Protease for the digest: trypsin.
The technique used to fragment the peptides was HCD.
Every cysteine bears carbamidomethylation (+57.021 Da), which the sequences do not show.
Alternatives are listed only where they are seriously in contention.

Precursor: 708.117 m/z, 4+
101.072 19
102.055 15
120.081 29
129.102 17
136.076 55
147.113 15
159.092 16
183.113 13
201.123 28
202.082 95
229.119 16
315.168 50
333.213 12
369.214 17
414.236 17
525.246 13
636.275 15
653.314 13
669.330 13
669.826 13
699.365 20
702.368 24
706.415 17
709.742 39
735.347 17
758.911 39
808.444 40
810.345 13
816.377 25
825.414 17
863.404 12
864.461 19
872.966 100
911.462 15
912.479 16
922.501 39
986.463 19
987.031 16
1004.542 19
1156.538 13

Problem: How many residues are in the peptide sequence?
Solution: Residue count: 25.

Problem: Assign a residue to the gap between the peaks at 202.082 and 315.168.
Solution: Subtraction gives 113.086, which matches the residue mass of leucine or isoleucine (L/I) (113.084).

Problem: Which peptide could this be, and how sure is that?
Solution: SNLVDNTNQVEVLQRDPNSPLYSVK 0.99

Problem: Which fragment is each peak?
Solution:
101.07: Q immonium
102.06: E immonium
129.10: y1-H2O+
136.08: Y immonium
147.11: y1+
201.12: internal-VE-CO
202.08: b2+
229.12: internal-VE
315.17: b3+
333.21: y3+
414.24: b4+
702.37: y12++
706.42: y6+
758.91: y13++
808.44: y14++
864.46: y15-NH3++
872.97: y15++
922.50: y16++
986.46: b9+
1004.54: y9+

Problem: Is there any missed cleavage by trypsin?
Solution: 1 missed: after R15.